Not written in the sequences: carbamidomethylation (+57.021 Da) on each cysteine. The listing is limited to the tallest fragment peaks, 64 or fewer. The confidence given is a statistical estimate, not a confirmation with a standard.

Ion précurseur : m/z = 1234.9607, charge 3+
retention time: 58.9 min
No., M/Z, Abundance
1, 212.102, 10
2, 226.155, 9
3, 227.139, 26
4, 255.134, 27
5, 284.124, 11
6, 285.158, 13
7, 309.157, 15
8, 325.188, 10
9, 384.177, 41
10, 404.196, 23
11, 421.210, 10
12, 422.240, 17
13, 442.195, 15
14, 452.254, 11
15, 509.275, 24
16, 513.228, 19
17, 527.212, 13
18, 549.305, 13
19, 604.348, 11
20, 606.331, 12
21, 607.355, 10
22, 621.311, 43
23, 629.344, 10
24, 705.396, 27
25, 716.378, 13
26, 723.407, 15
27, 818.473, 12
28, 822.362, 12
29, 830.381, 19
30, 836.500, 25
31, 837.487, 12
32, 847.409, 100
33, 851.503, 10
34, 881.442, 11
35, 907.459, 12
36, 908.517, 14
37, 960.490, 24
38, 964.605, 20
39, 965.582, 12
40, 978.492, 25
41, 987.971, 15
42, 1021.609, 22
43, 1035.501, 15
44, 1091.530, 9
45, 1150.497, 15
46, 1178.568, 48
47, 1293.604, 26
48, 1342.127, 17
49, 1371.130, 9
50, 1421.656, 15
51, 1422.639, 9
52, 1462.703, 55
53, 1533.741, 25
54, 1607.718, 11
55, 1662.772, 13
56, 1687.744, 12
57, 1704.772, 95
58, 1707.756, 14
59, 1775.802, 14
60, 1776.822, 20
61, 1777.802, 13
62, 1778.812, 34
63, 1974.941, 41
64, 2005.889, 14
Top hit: none found

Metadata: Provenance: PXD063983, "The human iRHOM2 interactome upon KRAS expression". The sample comes from Homo sapiens. Sample conditions: material: cells (anti-HA immunoprecipitate); genotype: HA-iRhom2 wild type; treatment: KRAS G12V expression; medium: DMEM high glucose with 10% FBS; extract: anti-HA pull-down, on-bead tryptic digest. The protein sample was treated with trypsin for digestion. Fragmentation by HCD; spectra measured on Q Exactive.